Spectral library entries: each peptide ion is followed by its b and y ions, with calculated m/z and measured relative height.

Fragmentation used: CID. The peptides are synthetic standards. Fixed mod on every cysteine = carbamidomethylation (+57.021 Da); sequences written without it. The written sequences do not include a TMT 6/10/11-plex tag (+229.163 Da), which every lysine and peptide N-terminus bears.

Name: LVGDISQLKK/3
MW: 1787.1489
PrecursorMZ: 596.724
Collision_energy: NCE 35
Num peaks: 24
188.64 1 y1^2
343.25 18 b1
367.27 3 y2^2
376.28 12 y1
423.81 11 y3^2
442.32 11 b2
487.84 9 y4^2
499.34 2 b3
531.36 14 y5^2
587.90 100 y6^2
614.37 66 b4
645.41 5 y7^2
673.92 33 y8^2
706.95 18 b9^2
723.46 67 y9^2
727.46 6 b5
733.53 5 y2
814.49 5 b6
846.62 5 y3
942.55 4 b7
974.68 1 y4
1055.63 2 b8
1061.71 2 y5
1289.82 1 y7

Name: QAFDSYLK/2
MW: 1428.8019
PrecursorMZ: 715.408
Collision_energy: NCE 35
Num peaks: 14
358.23 24 b1
376.28 21 y1
429.27 16 b2
489.36 15 y2
576.33 12 b3
652.42 9 y3
691.36 100 b4
739.46 97 y4
778.39 9 b5
854.48 20 y5
941.46 14 b6
1001.55 21 y6
1054.54 16 b7
1072.59 35 y7

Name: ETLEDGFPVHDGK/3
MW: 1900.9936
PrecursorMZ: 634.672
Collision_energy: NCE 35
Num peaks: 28
343.20 92 y4^2
359.21 6 b1
376.28 11 y1
392.73 2 y5^2
433.30 64 y2
441.26 98 y6^2
460.26 3 b2
514.79 6 y7^2
543.30 100 y8^2
548.32 77 y3
573.34 9 b3
600.81 12 y9^2
665.34 2 y10^2
677.85 28 b10^2
685.38 49 y4
702.39 11 b4
721.88 1 y11^2
735.36 37 b11^2
763.87 4 b12^2
772.40 6 y12^2
784.45 14 y5
817.41 67 b5
874.44 43 b6
881.50 21 y6
1021.50 77 b7
1118.56 1 b8
1200.62 1 y9
1217.63 27 b9

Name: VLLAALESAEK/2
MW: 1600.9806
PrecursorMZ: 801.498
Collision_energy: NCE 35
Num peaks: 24
329.24 44 b1
376.28 31 y1
396.72 1 y5^2
442.32 66 b2
505.32 23 y2
524.30 1 y8^2
555.41 85 b3
576.36 24 y3
580.84 2 y9^2
626.44 85 b4
637.38 21 y10^2
663.39 87 y4
697.48 100 b5
792.43 92 y5
810.57 30 b6
905.51 58 y6
939.61 53 b7
976.55 84 y7
1026.64 17 b8
1047.59 86 y8
1097.68 4 b9
1160.67 43 y9
1226.72 25 b10
1273.76 52 y10

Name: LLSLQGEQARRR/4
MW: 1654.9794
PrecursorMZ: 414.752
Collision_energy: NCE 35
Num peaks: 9
343.71 4 y5^2
408.23 3 y6^2
456.34 11 b2
500.77 100 y8^2
543.37 45 b3
557.32 10 y9^2
600.83 3 y10^2
656.45 16 b4
657.37 5 y11^2

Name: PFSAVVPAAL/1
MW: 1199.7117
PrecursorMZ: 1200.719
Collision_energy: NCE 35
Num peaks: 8
474.29 2 b2
561.32 5 b3
632.36 17 b4
731.43 47 b5
830.50 100 b6
927.55 1 b7
998.59 7 b8
1069.62 17 b9

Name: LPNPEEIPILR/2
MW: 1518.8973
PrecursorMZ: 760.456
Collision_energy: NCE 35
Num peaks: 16
343.25 33 b1
483.78 2 y8^2
498.34 8 y4
554.35 9 b3
589.33 2 y10^2
611.42 22 y5
740.47 8 y6
780.45 5 b5
869.51 1 y7
909.49 19 b6
966.56 18 y8
1022.57 12 b7
1080.60 2 y9
1177.66 100 y10
1232.71 2 b9
1345.79 4 b10

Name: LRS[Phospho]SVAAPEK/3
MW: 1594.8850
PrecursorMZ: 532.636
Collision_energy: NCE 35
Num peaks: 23
250.18 2 b2^2
301.69 18 y3^2
333.68 8 b3^2
337.21 2 y4^2
343.25 4 b1
372.73 2 y5^2
376.28 13 y1
377.20 7 b4^2
426.73 34 b5^2
462.25 84 b6^2
497.77 100 b7^2
505.32 10 y2
546.29 2 b8^2
602.37 83 y3
610.82 3 b9^2
627.33 1 y9^2
673.41 31 y4
744.45 27 y5
843.51 3 y6
852.45 2 b5
923.49 2 b6
930.55 4 y7
994.53 5 b7

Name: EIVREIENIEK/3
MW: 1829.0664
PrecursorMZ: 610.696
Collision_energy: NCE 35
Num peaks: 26
359.21 21 b1
364.24 21 b4^2
376.28 72 y1
428.76 30 b5^2
472.30 26 b2
485.30 13 b6^2
487.79 19 y6^2
505.32 100 y2
549.82 87 b7^2
571.37 34 b3
618.40 32 y3
630.36 6 y8^2
663.38 30 b9^2
679.90 15 y9^2
727.91 79 b10^2
732.45 79 y4
736.44 89 y10^2
856.51 2 b5
861.49 19 y5
969.59 4 b6
974.57 13 y6
1098.64 6 b7
1103.61 11 y7
1212.68 4 b8
1325.76 4 b9
1454.81 4 b10

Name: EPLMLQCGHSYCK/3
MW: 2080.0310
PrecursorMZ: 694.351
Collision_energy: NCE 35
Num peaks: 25
359.21 23 b1
376.28 18 y1
456.27 3 b2
462.23 16 y5^2
490.74 9 y6^2
536.31 47 y2
569.35 14 b3
570.76 15 y7^2
634.79 65 y8^2
648.33 60 b9^2
699.37 25 y3
700.39 41 b4
756.85 6 y10^2
773.37 10 b11^2
786.40 100 y4
813.47 30 b5
853.39 24 b12^2
861.92 64 y12^2
923.46 12 y5
941.53 29 b6
980.48 15 y6
1101.56 14 b7
1140.51 9 y7
1158.58 27 b8
1268.57 1 y8

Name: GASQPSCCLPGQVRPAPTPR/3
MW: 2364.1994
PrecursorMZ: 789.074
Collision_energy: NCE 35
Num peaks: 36
272.17 5 y2
287.19 6 b1
358.23 11 b2
373.22 1 y3
445.26 14 b3
447.27 2 y8^2
470.27 6 y4
511.30 4 y9^2
539.81 1 y10^2
541.31 2 y5
573.32 72 b4
588.34 18 y11^2
638.36 45 y6
644.88 7 y12^2
670.37 2 b5
724.89 8 y13^2
757.40 37 b6
804.91 6 y14^2
848.42 7 y15^2
864.43 33 b14^2
896.95 100 y16^2
912.96 1 b15^2
917.43 6 b7
948.47 14 b16^2
960.98 10 y17^2
997.00 2 b17^2
1004.50 34 y18^2
1021.59 1 y9
1040.01 17 y19^2
1047.52 23 b18^2
1077.47 17 b8
1078.61 8 y10
1096.05 20 b19^2
1175.66 5 y11
1190.55 25 b9
1571.75 2 b13

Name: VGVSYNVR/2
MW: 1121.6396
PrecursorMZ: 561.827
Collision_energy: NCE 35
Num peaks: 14
175.12 26 y1
274.19 5 y2
329.24 41 b1
386.26 19 b2
388.23 5 y3
485.33 49 b3
551.29 8 y4
572.36 37 b4
638.33 26 y5
735.42 26 b5
737.39 11 y6
794.42 100 y7
849.47 70 b6
948.54 51 b7

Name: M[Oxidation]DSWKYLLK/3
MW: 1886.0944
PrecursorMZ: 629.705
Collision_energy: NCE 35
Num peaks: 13
376.28 24 y1
377.21 4 b1
489.36 22 y2
492.23 35 b2
561.89 28 y5^2
579.26 51 b3
602.44 27 y3
643.34 8 b6^2
654.93 13 y6^2
698.44 100 y7^2
699.88 29 b7^2
755.96 27 y8^2
765.51 17 y4